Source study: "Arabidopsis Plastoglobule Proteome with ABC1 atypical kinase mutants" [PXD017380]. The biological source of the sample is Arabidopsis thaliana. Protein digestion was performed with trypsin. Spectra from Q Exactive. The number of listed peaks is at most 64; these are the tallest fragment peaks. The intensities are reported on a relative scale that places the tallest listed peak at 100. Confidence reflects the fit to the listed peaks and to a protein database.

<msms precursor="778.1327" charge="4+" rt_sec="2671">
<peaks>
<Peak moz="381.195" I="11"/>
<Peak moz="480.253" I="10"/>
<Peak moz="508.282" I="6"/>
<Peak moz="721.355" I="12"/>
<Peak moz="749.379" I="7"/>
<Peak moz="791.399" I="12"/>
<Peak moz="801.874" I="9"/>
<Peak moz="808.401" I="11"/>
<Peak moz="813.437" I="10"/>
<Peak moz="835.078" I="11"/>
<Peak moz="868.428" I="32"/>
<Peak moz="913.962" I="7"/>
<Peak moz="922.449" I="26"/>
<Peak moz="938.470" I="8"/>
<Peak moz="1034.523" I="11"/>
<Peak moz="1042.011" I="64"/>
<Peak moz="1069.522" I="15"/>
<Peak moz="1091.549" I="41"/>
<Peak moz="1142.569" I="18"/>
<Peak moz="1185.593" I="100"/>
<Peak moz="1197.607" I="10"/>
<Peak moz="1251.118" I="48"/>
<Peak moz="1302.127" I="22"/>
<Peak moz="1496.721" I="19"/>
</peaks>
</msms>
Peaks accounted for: y6 = 721.355 | y7 +S = 808.401 | y8 +N = 922.449 | y9 +F = 1069.522 | y10 +K = 1197.607 | y13 +AVE = 1496.721 | y18^2 = 1042.011 | y19^2 +V = 1091.549 | y21^2 +ST = 1185.593 | y22^2 +M = 1251.118 | y15-18^2 = 868.428 | b21-18^2 = 1142.569
Proposed sequence: GFGFVTMSTVEEAEKAVEKFNSFEVNGR (highly likely, 90%)
PTMs: none
Calculated mass: 3108.4863 Da
Mass error: +5.0 ppm
Explained intensity: 76%
Bonds covered: 10 of 27